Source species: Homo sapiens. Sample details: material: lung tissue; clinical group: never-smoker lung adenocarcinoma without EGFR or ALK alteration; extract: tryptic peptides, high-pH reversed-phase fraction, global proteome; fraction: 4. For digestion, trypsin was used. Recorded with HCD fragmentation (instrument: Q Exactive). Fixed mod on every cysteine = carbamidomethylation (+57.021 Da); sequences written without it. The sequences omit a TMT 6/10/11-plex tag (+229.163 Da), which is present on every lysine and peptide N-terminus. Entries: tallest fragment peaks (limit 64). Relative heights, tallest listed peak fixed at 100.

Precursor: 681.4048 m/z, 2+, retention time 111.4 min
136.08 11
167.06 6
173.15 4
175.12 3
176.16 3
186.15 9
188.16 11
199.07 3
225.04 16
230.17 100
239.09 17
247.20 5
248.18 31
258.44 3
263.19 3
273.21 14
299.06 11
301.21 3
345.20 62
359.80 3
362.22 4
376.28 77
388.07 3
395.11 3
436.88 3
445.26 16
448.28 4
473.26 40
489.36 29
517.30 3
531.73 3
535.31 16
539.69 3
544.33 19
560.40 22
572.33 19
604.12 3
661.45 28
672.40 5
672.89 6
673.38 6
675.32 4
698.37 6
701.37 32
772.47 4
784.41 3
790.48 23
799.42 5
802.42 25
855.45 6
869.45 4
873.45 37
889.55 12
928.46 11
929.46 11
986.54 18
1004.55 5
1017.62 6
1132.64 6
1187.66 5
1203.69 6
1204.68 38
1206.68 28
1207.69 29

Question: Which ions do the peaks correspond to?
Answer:
- y1+ +K, 376.28
- y2+ +L, 489.36
- y3+ +A, 560.40
- y4+ +T, 661.45
- y5+ +E, 790.48
- y6+ +V, 889.55
- y7+ +Q, 1017.62
- b1+ +D, 345.20
- b2+ +Q, 473.26
- b3+ +V, 572.33
- b4+ +E, 701.37
- b5+ +T, 802.42
- b6+ +A, 873.45
- b7+ +L, 986.54
- y5-H2O+, 772.47
- b5-H2O+, 784.41
- b6-H2O+, 855.45
- a2+, 445.26
- a3+, 544.33
- precursor-H2O++, 672.40
- precursor-NH3++, 672.89
- intact tag, 230.17

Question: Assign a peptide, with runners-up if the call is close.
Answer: DQVETALK
Estimated confidence: 99%

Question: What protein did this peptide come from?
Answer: Lymphatic vessel endothelial hyaluronic acid receptor 1 (LYVE1, Q9Y5Y7), residues 72 to 79.

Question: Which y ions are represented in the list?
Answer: y1, y2, y3, y4, y5, y6 and y7.

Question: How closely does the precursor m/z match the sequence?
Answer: Calculation gives m/z 681.4057, hence an error of -1.3 ppm.